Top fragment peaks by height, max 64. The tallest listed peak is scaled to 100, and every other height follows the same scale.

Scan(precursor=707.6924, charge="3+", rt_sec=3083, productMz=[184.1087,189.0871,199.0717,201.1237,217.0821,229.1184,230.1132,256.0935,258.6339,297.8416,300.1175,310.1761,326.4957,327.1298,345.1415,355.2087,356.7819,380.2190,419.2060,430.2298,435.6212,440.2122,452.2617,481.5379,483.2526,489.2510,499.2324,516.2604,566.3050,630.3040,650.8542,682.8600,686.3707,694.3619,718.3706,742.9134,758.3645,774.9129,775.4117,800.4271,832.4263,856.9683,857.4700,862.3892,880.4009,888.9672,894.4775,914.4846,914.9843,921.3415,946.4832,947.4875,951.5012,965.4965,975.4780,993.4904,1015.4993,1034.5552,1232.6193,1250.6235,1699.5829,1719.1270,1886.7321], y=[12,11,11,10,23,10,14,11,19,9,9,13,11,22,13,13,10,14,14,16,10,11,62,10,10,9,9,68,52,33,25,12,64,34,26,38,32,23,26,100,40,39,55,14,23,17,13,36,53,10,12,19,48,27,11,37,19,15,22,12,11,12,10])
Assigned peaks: -
Best match: no confident match
Neutral mass: 2120.055 Da

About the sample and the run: Derived from Chlorobaculum tepidum TLS. Experimental condition: material: extracellular sulfur globules; time: 40 hours post incubation. Peptides were produced with trypsin as the protease. For these spectra the fragmentation method was HCD.